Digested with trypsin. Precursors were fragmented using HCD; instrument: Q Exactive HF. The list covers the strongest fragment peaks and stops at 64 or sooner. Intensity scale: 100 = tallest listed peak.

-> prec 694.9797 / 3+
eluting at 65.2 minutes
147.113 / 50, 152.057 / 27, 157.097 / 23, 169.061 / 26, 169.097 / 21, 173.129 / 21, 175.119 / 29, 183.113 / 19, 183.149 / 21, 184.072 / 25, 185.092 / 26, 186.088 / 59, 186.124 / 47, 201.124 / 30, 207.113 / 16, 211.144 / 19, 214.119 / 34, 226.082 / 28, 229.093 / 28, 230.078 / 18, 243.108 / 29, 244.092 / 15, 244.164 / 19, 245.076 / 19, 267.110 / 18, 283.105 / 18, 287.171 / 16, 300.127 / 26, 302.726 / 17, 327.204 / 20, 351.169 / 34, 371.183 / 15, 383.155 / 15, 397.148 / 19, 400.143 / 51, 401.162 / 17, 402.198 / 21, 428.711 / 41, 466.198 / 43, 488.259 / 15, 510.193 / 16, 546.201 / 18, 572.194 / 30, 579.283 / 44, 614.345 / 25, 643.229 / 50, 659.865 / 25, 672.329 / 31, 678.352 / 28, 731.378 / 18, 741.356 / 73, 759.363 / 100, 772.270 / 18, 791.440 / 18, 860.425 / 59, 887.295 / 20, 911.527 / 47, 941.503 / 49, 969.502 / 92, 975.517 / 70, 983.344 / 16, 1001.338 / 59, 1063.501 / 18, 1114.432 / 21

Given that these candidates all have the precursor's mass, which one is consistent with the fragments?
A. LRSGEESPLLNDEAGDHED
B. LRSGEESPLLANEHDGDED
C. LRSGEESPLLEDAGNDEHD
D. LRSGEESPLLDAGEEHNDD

Option A: LRSGEESPLLNDEAGDHED.

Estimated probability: 0.99
Fragment annotation: int AGD at 244.092; y2-H2O at 245.076; b7-H2O 2+ at 371.183; y3 at 400.143; b8 2+ at 428.711; y5 at 572.194; y6 at 643.229; b6 at 672.329; b7-H2O at 741.356; b7 at 759.363; y7 at 772.270; y8 at 887.295; a9 at 941.503; b9 at 969.502; y9-H2O at 983.344; y9 at 1001.338; y10 at 1114.432